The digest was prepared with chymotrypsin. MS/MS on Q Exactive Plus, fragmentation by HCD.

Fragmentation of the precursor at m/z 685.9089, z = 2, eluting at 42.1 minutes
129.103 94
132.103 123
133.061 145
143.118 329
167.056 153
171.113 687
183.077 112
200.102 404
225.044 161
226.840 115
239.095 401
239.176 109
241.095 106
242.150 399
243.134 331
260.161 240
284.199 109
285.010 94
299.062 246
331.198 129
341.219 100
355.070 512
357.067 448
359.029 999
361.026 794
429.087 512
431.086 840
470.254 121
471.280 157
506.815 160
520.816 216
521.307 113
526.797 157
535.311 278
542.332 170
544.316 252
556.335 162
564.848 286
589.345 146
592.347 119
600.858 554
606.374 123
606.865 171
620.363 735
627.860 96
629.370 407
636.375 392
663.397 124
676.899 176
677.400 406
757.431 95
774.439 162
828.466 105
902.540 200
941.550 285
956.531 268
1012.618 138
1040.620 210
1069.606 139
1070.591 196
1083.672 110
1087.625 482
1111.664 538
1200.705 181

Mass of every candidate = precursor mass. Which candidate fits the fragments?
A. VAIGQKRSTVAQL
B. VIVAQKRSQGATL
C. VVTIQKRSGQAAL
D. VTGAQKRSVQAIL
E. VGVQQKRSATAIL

Candidate A.

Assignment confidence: near certain, 99%
Marked peaks:
620.363  b12++
171.113  b2+
600.858  y11++
1111.664  b11+
1087.625  y10+
677.400  precursor-NH3++
200.102  int. AQ
242.150  y2-H2O+
636.375  y12++
243.134  y2-NH3+
143.118  a2+
941.550  b9+
535.311  y10-H2O++
544.316  y10++
260.161  y2+
520.816  b10++
1040.620  b10+
902.540  y8+
1070.591  y10-NH3+
1200.705  y11+
676.899  precursor-H2O++
556.335  b11++
774.439  y7+
471.280  b9++
1069.606  y10-H2O+
331.198  y3+
132.103  y1+
592.347  y11-NH3++
1083.672  a11+
284.199  b3+
341.219  b4+
627.860  y12-NH3++
757.431  y7-NH3+